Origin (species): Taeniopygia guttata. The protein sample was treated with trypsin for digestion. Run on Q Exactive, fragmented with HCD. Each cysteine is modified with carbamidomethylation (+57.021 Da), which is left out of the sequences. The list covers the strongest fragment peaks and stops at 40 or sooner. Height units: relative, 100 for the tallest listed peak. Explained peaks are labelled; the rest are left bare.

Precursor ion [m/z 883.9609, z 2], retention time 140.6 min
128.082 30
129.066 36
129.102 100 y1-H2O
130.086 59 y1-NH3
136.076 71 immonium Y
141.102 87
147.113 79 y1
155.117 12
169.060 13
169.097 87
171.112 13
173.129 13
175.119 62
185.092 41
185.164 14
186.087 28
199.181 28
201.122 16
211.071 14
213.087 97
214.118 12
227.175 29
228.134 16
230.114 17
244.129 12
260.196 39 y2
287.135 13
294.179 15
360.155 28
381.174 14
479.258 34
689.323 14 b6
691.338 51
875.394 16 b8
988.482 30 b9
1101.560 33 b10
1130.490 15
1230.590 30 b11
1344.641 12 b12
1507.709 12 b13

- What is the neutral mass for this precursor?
  1765.907 Da, from (m/z − 1.00728) × 2.

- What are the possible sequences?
  RPGSQYGELIENYIK
Posterior probability: 0.99

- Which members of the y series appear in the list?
  y1 and y2.

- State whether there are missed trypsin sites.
  None.

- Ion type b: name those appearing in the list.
  b6, b8, b9, b10, b11, b12 and b13.

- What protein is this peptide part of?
  UMP-CMP kinase (CMPK1, H0ZE11), residues 44 to 58.